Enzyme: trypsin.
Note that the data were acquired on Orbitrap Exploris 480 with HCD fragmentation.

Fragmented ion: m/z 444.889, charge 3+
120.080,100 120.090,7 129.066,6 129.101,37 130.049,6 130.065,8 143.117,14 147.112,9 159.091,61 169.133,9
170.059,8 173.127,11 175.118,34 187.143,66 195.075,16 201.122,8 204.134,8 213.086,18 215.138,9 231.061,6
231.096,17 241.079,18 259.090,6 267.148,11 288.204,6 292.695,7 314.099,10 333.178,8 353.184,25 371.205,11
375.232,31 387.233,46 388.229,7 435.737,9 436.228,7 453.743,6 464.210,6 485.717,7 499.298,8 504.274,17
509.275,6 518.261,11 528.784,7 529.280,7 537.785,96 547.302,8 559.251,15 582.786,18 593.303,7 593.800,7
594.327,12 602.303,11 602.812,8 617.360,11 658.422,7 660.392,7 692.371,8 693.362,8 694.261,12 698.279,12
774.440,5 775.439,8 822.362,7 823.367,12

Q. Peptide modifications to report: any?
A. No, none to report.

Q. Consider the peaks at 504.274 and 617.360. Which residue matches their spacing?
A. For a gap of 113.086, the match is leucine or isoleucine (L/I), with residue mass 113.084.

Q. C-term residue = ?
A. It is arginine (R).

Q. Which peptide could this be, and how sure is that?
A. EEWDRLESIR (99%)

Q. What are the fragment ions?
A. y8 2+ 537.785 | immonium W 159.091 | y6 2+ 387.233 | y1 175.118 | y3 375.232 | b2-H2O 241.079 | y4 504.274 | a2 231.096 | b5-H2O 698.279 | internal-SI-CO 173.127 | y5 617.360 | y9 2+ 602.303 | y7-H2O 2+ 435.737 | internal-SI 201.122 | y7-NH3 2+ 436.228 | y9-H2O 2+ M+1 593.800 | y8-H2O 2+ 528.784 | y9-H2O 2+ 593.303 | b2 259.090 | y2 288.204

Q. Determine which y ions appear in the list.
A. y1, y2, y3, y4, y5, y6, y8 and y9.

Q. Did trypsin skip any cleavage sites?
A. n = 1; after R5.

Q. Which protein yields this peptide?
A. Apical junction molecule ajm-1 (ajm-1, A0A1C3NSL9), residues 509 to 518.